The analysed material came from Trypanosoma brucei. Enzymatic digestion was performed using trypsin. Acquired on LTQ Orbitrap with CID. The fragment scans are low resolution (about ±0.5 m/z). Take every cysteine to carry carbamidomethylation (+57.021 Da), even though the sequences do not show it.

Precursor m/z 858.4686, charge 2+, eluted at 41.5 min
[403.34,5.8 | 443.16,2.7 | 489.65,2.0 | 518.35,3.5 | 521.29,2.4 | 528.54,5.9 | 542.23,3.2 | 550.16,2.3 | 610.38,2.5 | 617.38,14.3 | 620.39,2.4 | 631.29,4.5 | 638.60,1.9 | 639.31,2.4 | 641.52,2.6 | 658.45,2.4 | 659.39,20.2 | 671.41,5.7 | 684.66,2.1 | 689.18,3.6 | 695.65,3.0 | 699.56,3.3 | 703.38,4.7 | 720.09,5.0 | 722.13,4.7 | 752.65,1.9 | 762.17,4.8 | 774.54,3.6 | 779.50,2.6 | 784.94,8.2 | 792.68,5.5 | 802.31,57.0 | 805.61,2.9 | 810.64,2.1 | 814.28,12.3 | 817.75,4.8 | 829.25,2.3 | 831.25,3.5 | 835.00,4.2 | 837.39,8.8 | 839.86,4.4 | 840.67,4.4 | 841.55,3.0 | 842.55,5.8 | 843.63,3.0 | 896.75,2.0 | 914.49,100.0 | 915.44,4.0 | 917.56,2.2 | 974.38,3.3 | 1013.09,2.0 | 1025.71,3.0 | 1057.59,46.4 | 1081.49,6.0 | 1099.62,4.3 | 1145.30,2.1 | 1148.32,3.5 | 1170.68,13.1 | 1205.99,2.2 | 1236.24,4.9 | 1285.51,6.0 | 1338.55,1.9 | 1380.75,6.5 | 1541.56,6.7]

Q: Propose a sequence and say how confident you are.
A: AVFLDLE[Methyl]PTVVDEVR
How sure: 90%

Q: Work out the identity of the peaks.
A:
- 617.38: y5
- 631.29: a6
- 641.52: b6-H2O
- 659.39: b6
- 802.31: b7
- 814.28: y14-H2O 2+
- 914.49: y8
- 915.44: y8 isotope
- 1057.59: y9
- 1081.49: b10-H2O
- 1099.62: b10
- 1170.68: y10
- 1380.75: y12-H2O

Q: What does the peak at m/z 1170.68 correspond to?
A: The signal at m/z 1170.68 corresponds to y10, namely the last 10 residues (LEPTVVDEVR), charge 1+.

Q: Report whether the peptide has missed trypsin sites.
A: No missed cleavages.